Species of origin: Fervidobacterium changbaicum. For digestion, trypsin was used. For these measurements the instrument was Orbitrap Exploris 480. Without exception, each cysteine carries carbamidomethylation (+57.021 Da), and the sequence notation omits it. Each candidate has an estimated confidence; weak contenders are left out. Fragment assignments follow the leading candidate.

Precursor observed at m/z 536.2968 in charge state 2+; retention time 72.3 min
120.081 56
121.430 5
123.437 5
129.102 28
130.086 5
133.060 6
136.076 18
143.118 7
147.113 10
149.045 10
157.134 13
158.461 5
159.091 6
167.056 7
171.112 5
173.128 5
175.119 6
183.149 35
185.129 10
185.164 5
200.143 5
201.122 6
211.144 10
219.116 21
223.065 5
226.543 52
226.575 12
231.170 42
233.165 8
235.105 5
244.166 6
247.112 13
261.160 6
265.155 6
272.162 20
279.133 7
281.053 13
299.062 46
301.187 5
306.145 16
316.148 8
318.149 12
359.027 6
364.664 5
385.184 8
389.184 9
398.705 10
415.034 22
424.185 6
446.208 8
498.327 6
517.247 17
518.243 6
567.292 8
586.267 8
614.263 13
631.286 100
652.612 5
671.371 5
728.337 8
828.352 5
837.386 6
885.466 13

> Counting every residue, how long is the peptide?
It contains 11 residues.

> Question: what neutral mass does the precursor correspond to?
(m/z − 1.00728) × 2 = 1070.579 Da.

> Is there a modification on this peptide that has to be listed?
Yes, it is modified: oxidation on M1.

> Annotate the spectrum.
y2+ +LV: 231.170
b2+ +M[Oxidation]V: 247.112
b3+ +A: 318.149
b4+ +A: 389.184
b5+ +G: 446.208
b6+ +A: 517.247
b7+ +N: 631.286
b8+ +P: 728.337
b7-CH4SO+: 567.292
b7-NH3+: 614.263
a2+: 219.116

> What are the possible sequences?
M[Oxidation]VAAGANPILV
Estimated probability: 99%

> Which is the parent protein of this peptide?
Chaperonin GroEL (groL, A0ABX5QTC8), residues 105 to 115.